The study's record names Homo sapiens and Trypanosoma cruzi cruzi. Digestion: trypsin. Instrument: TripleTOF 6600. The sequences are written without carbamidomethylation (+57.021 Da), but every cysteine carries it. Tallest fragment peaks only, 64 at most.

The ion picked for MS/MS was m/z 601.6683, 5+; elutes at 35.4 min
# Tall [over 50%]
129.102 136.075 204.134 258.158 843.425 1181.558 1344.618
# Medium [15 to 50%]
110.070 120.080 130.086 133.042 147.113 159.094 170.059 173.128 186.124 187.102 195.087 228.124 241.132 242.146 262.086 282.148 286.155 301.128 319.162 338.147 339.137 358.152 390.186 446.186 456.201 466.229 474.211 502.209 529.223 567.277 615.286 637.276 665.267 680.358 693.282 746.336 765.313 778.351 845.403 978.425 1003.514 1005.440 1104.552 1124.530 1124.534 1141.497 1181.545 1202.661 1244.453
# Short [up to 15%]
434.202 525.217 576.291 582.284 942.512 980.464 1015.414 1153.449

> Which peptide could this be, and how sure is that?
WVCTQAVCHGTCSIYGSGHYITFDGK
ID confidence: 99%
Could also be: nothing close

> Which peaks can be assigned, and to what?
| m/z | ion |
|---|---|
| 110.070 | Imm-H |
| 120.080 | Imm-F |
| 129.102 | y1-H2O |
| 130.086 | y1-NH3 |
| 133.042 | Imm-C(cam) |
| 136.075 | Imm-Y |
| 147.113 | y1 |
| 159.094 | Imm-W |
| 186.124 | y2-H2O |
| 195.087 | int(HG) |
| 204.134 | y2 |
| 258.158 | a2 |
| 262.086 | int(CT) |
| 286.155 | b2 |
| 301.128 | int(HY) |
| 319.162 | y3 |
| 358.152 | int(GHY) |
| 446.186 | b3 |
| 466.229 | y4 |
| 529.223 | b4-H2O |
| 567.277 | y5 |
| 582.284 | y11-H2O(2+) |
| 680.358 | y6 |
| 746.336 | b6 |
| 765.313 | b13-H2O(2+) |
| 843.425 | y7 |
| 845.403 | b7 |
| 1005.440 | b8 |
| 1124.534 | y10 |
| 1181.558 | y11 |
| 1344.618 | y12 |

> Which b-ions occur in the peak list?
b2, b3, b6, b7 and b8.

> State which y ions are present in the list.
y1, y2, y3, y4, y5, y6, y7, y10, y11 and y12.

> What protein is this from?
Mucin-2 (MUC2, Q02817, Homo sapiens), residues 849 to 874.

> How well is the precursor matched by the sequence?
Since the calculated m/z is 601.6693, the error works out to -1.7 ppm.